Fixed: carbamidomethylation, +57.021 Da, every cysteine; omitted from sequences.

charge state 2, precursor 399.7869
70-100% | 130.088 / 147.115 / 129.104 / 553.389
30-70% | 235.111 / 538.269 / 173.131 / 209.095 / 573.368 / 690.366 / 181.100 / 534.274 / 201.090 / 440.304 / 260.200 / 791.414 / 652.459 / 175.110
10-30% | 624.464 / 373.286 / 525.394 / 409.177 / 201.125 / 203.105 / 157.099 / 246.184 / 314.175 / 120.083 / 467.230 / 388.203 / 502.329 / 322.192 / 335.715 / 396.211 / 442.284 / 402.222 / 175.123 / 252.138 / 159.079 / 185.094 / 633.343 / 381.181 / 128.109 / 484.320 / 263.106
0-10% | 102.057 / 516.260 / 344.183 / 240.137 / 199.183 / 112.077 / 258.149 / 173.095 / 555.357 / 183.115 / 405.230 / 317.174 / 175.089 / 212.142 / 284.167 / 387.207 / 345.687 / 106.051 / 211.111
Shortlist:
1) RLAVIVK [80%]
Peaks accounted for:
m/z 147.12: y1 +K
m/z 246.18: y2 +V
m/z 440.30: b4
m/z 553.39: b5 +I
m/z 652.46: b6 +V
m/z 129.10: y1-H2O
m/z 130.09: y1-NH3
m/z 212.14: b4-NH3++
m/z 525.39: a5
m/z 624.46: a6

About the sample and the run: Digestion of the proteins employed trypsin. Acquired on Q Exactive HF-X with HCD.